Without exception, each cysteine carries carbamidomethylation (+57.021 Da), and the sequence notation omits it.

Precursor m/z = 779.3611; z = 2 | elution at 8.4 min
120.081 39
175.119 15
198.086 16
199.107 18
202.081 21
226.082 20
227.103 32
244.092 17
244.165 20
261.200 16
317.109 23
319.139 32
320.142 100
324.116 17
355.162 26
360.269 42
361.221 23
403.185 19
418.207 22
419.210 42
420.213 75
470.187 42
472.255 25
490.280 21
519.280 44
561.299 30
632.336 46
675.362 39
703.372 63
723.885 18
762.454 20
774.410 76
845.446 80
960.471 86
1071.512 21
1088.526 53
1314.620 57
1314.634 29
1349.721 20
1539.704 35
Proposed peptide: QDPEQDAAAAAESVR - 99%
Chemical formula: C62H100N20O27; Mass error: +0.6 ppm; Explained intensity: 50%; Bond coverage: 10 of 14; Order not shown by the fragments: Q1-D2, P3-E4, A11-E12, S13-V14
Peak annotations: 175.12 [y1], 361.22 [y3], 561.30 [y5], 632.34 [y6], 703.37 [y7], 774.41 [y8], 845.45 [y9], 960.47 [y10], 1088.53 [y11], 1314.63 [y13], 244.09 [b2], 470.19 [b4], 472.26 [y4-H2O], 1071.51 [y11-NH3], 226.08 [b2-H2O], 324.12 [b3-NH3], 199.11 [internal PE-CO], 227.10 [internal PE], 355.16 [internal PEQ]

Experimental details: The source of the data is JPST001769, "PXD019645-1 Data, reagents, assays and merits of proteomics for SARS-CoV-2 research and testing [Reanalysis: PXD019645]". enzyme=trypsin. Instrument = Orbitrap Fusion Lumos.